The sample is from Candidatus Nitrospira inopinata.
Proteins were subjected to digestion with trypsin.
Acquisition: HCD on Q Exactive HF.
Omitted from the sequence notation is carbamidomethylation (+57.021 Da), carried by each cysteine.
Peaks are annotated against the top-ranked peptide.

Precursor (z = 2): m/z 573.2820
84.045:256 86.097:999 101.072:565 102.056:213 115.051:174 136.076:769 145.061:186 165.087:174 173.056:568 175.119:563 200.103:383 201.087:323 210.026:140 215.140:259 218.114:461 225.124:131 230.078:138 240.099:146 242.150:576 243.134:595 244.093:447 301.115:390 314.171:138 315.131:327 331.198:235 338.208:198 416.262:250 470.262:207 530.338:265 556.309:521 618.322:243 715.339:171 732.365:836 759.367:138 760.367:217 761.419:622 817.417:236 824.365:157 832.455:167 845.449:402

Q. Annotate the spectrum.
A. 175.119 (y1) | 416.262 (y3) | 618.322 (y5) | 732.365 (y6) | 845.449 (y7) | 173.056 (b1) | 301.115 (b2) | 715.339 (y6-NH3) | 145.061 (a1) | 84.045 (imm(E-H2O)) | 86.097 (imm(L/I)) | 101.072 (imm(Q)) | 102.056 (imm(E))

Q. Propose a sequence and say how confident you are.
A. (carb)-EQINSDLQR - 0.90

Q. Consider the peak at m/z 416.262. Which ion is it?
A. m/z 416.262: y3, the last 3 residues (LQR), charge 1+.

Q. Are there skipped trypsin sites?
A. None present.

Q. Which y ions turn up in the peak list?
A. y1, y3, y5, y6 and y7.